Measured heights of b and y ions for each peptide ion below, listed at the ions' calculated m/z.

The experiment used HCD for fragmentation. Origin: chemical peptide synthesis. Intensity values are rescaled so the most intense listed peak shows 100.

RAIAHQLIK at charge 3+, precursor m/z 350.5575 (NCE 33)
339.196=100 (b6^2)
549.326=100 (b5)
412.267=81 (b4)
275.166=36 (b5^2)
147.113=35 (y1)
341.230=22 (b3)
260.197=12 (y2)
677.384=11 (b6)
228.146=10 (b2)
395.738=10 (b7^2)
373.281=4 (y3)
501.340=3 (y4)
319.703=2 (y5^2)
638.398=2 (y5)
790.468=2 (b7)

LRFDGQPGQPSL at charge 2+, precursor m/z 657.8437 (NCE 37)
717.368=100 (b6)
316.187=99 (y3)
999.501=81 (b9)
532.288=42 (b4)
219.134=35 (y2)
871.442=33 (b8)
589.309=19 (b5)
598.320=8 (y6)
270.192=7 (b2)
132.102=4 (y1)
359.188=2 (b6^2)
417.261=2 (b3)
436.225=2 (b8^2)
814.421=2 (b7)
407.714=1 (b7^2)

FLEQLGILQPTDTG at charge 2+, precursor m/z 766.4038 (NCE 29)
490.214=100 (y5)
801.451=19 (b7)
177.087=13 (y2)
631.345=12 (b5)
261.160=11 (b2)
688.366=11 (b6)
1042.593=11 (b9)
618.273=10 (y6)
914.535=10 (b8)
518.261=9 (b4)
390.202=7 (b3)
292.114=5 (y3)
731.357=4 (y7)
393.162=3 (y4)
901.463=2 (y9)

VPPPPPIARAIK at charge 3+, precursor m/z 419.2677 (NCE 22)
530.337=100 (y10^2)
481.811=16 (y9^2)
197.128=15 (b2)
433.285=11 (y8^2)
578.864=9 (y11^2)
865.562=3 (y8)

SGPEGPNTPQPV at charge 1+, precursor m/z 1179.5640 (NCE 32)
740.321=100 (b8)
440.250=68 (y4)
215.139=65 (y2)
809.415=48 (y8)
965.432=44 (b10)
752.394=35 (y7)
1035.510=27 (y10)
541.298=26 (y5)
639.273=23 (b7)
428.178=16 (b5)
837.374=11 (b9)
371.156=8 (b4)
525.230=6 (b6)
242.114=4 (b3)
343.198=4 (y3)
1092.532=4 (y11)
118.086=2 (y1)
1062.485=2 (b11)

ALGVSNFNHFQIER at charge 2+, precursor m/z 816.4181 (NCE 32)
1291.618=100 (y10)
242.150=83 (b3)
724.357=58 (y12^2)
646.313=55 (y10^2)
943.474=54 (y7)
829.432=51 (y6)
692.373=49 (y5)
185.128=39 (b2)
175.119=34 (y1)
1090.543=34 (y8)
1204.586=33 (y9)
545.304=32 (y4)
1447.708=28 (y12)
304.162=20 (y2)
417.246=20 (y3)
602.797=16 (y9^2)
695.847=16 (y11^2)
780.900=15 (y13^2)
341.218=11 (b4)
545.775=8 (y8^2)
940.464=8 (b9)
1087.532=6 (b10)
1215.591=6 (b11)
472.241=5 (y7^2)
689.362=5 (b7)
1390.686=5 (y11)
1457.717=4 (b13)
428.250=3 (b5)
1328.675=3 (b12)
542.293=2 (b6)
803.405=2 (b8)

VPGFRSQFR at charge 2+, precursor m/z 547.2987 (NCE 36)
497.764=100 (y8^2)
175.119=58 (y1)
537.278=33 (y4)
449.238=12 (y7^2)
919.478=12 (b8)
197.128=9 (b2)
420.727=7 (y6^2)
450.246=7 (y3)
772.410=7 (b7)
897.469=7 (y7)
254.150=5 (b3)
322.187=5 (y2)
347.193=5 (y5^2)
557.319=5 (b5)
994.522=5 (y8)
644.352=2 (b6)

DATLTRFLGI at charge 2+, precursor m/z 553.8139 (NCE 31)
706.425=100 (y6)
189.123=54 (y2)
819.509=53 (y7)
187.071=37 (b2)
920.556=37 (y8)
918.504=34 (b8)
288.119=33 (b3)
132.102=19 (y1)
805.420=17 (b7)
605.377=15 (y5)
975.526=15 (b9)
658.352=11 (b6)
302.207=5 (y3)
329.680=4 (b6^2)
410.258=4 (y7^2)
401.203=2 (b4)
449.276=2 (y4)
460.782=2 (y8^2)
403.214=1 (b7^2)
488.267=1 (b9^2)

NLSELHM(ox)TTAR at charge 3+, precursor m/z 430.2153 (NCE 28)
531.256=100 (y9^2)
522.245=47 (b9^2)
366.677=39 (y6^2)
595.287=33 (y5)
423.219=29 (y7^2)
228.134=25 (b2)
732.346=21 (y6)
175.119=19 (y1)
448.251=19 (y4)
587.798=17 (y10^2)
487.740=11 (y8^2)
347.204=8 (y3)
246.156=7 (y2)
845.430=4 (y7)
1043.483=3 (b9)

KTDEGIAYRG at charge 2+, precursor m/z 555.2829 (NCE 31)
981.464=100 (y9)
880.416=64 (y8)
636.346=36 (y6)
765.389=30 (y7)
466.241=20 (y4)
345.177=15 (b3)
230.150=12 (b2)
395.204=8 (y3)
579.325=7 (y5)
474.219=6 (b4)
715.362=6 (b7)
517.767=5 (b9^2)